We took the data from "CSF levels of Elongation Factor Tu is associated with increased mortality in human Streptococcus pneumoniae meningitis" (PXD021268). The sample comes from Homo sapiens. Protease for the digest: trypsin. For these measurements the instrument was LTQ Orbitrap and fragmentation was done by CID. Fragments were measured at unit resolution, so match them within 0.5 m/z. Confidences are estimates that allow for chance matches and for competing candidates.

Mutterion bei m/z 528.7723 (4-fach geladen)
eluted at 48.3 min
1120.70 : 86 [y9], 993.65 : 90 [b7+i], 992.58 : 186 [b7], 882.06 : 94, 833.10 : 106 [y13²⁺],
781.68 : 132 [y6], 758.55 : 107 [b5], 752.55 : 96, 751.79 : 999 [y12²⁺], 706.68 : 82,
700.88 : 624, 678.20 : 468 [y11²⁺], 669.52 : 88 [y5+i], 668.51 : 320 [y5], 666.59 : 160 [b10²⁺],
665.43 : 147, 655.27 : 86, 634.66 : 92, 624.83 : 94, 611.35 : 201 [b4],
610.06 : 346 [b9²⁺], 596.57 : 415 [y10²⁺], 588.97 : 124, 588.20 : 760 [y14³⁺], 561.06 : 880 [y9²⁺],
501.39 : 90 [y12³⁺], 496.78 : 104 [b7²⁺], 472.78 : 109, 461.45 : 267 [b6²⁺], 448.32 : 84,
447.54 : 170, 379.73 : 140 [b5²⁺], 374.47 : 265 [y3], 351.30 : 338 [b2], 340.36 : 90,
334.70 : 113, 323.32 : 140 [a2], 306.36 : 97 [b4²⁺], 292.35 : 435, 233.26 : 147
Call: RH(cam)PYFYAPELLFFAKR (prob. 45%) / (cam)-RHPYFYAPELLFFAKR (prob. 30%)
Same sequence; the site is what is uncertain.
Neutral mass: 2111.060 Da